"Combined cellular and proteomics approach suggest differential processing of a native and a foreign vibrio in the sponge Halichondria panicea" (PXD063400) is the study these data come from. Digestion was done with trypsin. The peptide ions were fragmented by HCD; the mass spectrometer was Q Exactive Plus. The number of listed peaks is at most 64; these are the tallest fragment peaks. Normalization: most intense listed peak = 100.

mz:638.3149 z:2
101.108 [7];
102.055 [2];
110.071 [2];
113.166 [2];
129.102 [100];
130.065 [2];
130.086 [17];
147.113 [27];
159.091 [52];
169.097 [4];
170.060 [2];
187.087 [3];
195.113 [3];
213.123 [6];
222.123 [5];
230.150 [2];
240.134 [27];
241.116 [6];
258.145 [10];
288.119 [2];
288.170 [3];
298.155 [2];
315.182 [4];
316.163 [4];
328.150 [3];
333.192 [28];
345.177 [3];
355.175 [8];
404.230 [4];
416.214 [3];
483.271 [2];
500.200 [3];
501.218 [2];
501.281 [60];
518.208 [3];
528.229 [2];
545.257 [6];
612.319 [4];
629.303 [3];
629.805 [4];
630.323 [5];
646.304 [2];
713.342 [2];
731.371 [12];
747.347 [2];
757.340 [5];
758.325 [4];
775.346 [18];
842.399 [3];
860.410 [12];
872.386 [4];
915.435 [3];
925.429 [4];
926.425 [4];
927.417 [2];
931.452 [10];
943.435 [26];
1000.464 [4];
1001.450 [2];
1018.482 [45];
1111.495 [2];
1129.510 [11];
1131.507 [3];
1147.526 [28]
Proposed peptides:
1. KESAETEPAWK [99%]
Modifications: none
Molecular formula: C56H86N14O20
Precursor error: +0.8 ppm
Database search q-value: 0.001
Precursor neutral mass: 1274.615 Da
Residues the ladder does not order: none
Marked peaks:
a1	101.108
imm(E)	102.055
y1-H2O	129.102
y1-NH3	130.086
y1	147.113
imm(W)	159.091
PA internal	169.097
a2	230.150
b2-H2O	240.134
b2-NH3	241.116
b2	258.145
ESA internal	288.119
y2-H2O	315.182
y2-NH3	316.163
b3-NH3	328.150
y2	333.192
b3	345.177
PAW internal	355.175
y3	404.230
b4	416.214
y4-H2O	483.271
y4	501.281
b5-NH3	528.229
b5	545.257
y5-H2O	612.319
precursor-H2O++	629.303
precursor-NH3++	629.805
y5	630.323
b6	646.304
y6	731.371
a7	747.347
b7-H2O	757.340
b7-NH3	758.325
b7	775.346
y7-H2O	842.399
y7	860.410
a9	915.435
b9-H2O	925.429
b9-H2O isotope	926.425
y8	931.452
b9	943.435
y9-H2O	1000.464
y9-NH3	1001.450
y9	1018.482
b10-H2O	1111.495
b10	1129.510
y10	1147.526